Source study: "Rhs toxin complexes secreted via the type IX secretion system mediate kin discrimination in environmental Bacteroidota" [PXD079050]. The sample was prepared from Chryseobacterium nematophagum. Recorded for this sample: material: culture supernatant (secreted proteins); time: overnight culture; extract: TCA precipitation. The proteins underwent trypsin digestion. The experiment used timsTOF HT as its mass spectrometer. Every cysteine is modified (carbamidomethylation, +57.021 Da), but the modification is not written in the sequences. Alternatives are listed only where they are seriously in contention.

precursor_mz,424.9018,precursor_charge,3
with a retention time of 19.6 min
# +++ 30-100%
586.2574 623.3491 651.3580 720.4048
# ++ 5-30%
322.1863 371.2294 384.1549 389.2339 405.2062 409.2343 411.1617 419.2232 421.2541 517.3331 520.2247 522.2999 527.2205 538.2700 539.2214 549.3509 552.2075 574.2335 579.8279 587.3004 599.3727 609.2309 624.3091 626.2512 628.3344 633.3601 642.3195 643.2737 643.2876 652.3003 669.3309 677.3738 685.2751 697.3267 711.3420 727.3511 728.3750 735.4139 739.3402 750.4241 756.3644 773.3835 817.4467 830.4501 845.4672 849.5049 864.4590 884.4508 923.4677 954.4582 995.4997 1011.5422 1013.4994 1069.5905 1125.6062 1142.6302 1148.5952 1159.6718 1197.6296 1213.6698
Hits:
  NARQ(deam)DGLKELK: 0.90
  N(deam)ARQDGLKELK: 0.05
Positional isomers that this scan does not fully resolve.
Mods: deamidation on Q4; Calculated mass: 1271.6834 Da; Error: +0.2 ppm; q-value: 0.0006; Observed mass: 1271.684 Da
Fragment matches, taking the likeliest candidate: y3-18 371.2294; y3 389.2339; precursor-17(3+) 419.2232; y4 517.3331; y10(2+) 579.8279; b5 586.2574; b6-17 626.2512; b6 643.2737; b7-17 739.3402; b7 756.3644; b8 884.4508; b9-18 995.4997; b9 1013.4994; y9-18 1069.5905